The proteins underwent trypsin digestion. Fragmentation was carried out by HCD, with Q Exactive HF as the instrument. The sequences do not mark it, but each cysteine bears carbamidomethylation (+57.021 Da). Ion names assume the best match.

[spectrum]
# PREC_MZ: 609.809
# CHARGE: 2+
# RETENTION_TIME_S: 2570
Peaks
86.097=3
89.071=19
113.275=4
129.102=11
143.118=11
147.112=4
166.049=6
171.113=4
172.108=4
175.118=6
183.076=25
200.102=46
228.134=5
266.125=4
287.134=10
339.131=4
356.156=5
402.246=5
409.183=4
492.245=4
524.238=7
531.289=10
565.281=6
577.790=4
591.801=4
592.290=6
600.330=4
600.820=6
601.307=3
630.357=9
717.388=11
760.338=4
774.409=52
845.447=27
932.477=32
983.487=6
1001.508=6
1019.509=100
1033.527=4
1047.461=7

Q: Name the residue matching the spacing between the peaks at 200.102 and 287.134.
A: A difference of 87.032 is observed; it matches serine (S), residue mass 87.032.

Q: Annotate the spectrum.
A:
175.12 y1 +R
402.25 y3 +NL
531.29 y4 +E
630.36 y5 +V
717.39 y6 +S
774.41 y7 +G
845.45 y8 +A
932.48 y9 +S
1019.51 y10 +S
200.10 b2 +AQ
287.13 b3 +S
1001.51 y10-H2O
565.28 y11-H2O(2+)
183.08 b2-NH3
356.16 b4-H2O
172.11 a2
228.13 internal-NL
86.10 L/I immonium

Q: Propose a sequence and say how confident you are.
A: AQSSAGSVENLR
Match probability: 99%

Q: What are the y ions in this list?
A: y1, y3, y4, y5, y6, y7, y8, y9 and y10.

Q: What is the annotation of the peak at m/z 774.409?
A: The peak at m/z 774.409 comes from y7, that is, the last 7 residues (GSVENLR), charge 1+.